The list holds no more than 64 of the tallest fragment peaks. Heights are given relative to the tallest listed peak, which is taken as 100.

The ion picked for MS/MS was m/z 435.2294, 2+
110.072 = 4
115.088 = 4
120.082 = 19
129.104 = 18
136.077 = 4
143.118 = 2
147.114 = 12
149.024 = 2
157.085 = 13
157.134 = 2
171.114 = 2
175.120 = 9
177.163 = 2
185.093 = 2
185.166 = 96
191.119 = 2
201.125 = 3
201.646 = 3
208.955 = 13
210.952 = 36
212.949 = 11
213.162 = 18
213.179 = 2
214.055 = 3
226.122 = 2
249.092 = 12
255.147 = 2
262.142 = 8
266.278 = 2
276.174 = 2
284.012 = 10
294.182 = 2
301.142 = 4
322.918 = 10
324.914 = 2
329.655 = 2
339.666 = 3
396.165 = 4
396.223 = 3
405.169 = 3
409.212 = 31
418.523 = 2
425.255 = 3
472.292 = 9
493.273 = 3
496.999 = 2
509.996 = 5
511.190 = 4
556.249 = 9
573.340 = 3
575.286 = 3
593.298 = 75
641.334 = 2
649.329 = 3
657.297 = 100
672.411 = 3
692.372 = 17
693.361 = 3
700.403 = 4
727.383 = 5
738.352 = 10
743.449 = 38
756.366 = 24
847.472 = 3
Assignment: LVTM(ox)FDK [0.99]
Precursor mass error: +9.0 ppm | Protein: Chaperone Ric-8A (RIC8A, Q9NPQ8) | Observed mass: 868.444 Da | Residues whose order the peaks leave open: none
Peak assignments:
110.072 = 4 <n/a>
115.088 = 4 <n/a>
120.082 = 19 <F immonium>
129.104 = 18 <y1-H2O>
136.077 = 4 <n/a>
143.118 = 2 <n/a>
147.114 = 12 <y1>
149.024 = 2 <n/a>
157.085 = 13 <n/a>
157.134 = 2 <n/a>
171.114 = 2 <n/a>
175.120 = 9 <n/a>
177.163 = 2 <n/a>
185.093 = 2 <n/a>
185.166 = 96 <a2>
191.119 = 2 <n/a>
201.125 = 3 <internal VT>
201.646 = 3 <n/a>
208.955 = 13 <n/a>
210.952 = 36 <n/a>
212.949 = 11 <n/a>
213.162 = 18 <b2>
213.179 = 2 <n/a>
214.055 = 3 <n/a>
226.122 = 2 <n/a>
249.092 = 12 <internal TM(ox)>
255.147 = 2 <n/a>
262.142 = 8 <y2>
266.278 = 2 <n/a>
276.174 = 2 <n/a>
284.012 = 10 <n/a>
294.182 = 2 <n/a>
301.142 = 4 <n/a>
322.918 = 10 <n/a>
324.914 = 2 <n/a>
329.655 = 2 <n/a>
339.666 = 3 <n/a>
396.165 = 4 <n/a>
396.223 = 3 <n/a>
405.169 = 3 <n/a>
409.212 = 31 <y3>
418.523 = 2 <n/a>
425.255 = 3 <n/a>
472.292 = 9 <n/a>
493.273 = 3 <n/a>
496.999 = 2 <n/a>
509.996 = 5 <n/a>
511.190 = 4 <internal TM(ox)FD>
556.249 = 9 <y4>
573.340 = 3 <n/a>
575.286 = 3 <n/a>
593.298 = 75 <y5-CH4SO>
641.334 = 2 <n/a>
649.329 = 3 <n/a>
657.297 = 100 <y5>
672.411 = 3 <n/a>
692.372 = 17 <y6-CH4SO>
693.361 = 3 <n/a>
700.403 = 4 <n/a>
727.383 = 5 <n/a>
738.352 = 10 <y6-H2O>
743.449 = 38 <n/a>
756.366 = 24 <y6>
847.472 = 3 <n/a>

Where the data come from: Biological source: Homo sapiens. Proteolysis was carried out with trypsin. How were the ions fragmented? By HCD.